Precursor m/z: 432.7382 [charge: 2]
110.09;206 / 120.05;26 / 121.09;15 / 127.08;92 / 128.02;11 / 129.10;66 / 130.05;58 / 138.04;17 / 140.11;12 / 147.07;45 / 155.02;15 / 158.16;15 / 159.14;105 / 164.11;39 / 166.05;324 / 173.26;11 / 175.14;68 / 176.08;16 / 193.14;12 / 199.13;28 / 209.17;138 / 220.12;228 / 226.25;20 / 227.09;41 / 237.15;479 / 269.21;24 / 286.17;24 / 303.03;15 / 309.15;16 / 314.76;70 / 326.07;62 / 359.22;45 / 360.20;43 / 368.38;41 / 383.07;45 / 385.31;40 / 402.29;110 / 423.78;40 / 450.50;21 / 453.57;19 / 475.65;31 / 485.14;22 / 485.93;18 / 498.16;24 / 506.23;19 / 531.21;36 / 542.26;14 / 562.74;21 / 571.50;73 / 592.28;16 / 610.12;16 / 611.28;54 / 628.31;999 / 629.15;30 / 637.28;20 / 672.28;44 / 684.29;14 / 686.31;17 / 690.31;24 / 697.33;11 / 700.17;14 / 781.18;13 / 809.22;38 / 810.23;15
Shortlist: {"VHPEVQR": "99%"}
PTMs: none
Precursor error: +0.6 ppm
Explained intensity: 60%
Backbone bonds with an ion: 4 of 6
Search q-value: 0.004
Order not fixed by the main ion series: V1-H2, V5-Q6
Peak labels: 175.14 -> y(1), 402.29 -> y(3), 531.21 -> y(4), 628.31 -> y(5), 314.76 -> y(5) 2+, 237.15 -> b(2), 690.31 -> b(6), 286.17 -> y(2)-NH3, 385.31 -> y(3)-NH3, 611.28 -> y(5)-NH3, 220.12 -> b(2)-NH3, 672.28 -> b(6)-H2O, 209.17 -> a(2), 423.78 -> parent-H2O 2+, 110.09 -> imm H, 629.15 -> y(5) iso1

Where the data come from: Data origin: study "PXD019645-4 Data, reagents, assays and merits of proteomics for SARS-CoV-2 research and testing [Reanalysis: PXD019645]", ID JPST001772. enzyme=trypsin. Spectra were acquired on Orbitrap Fusion Lumos. The fragment scans are low resolution (about ±0.5 m/z).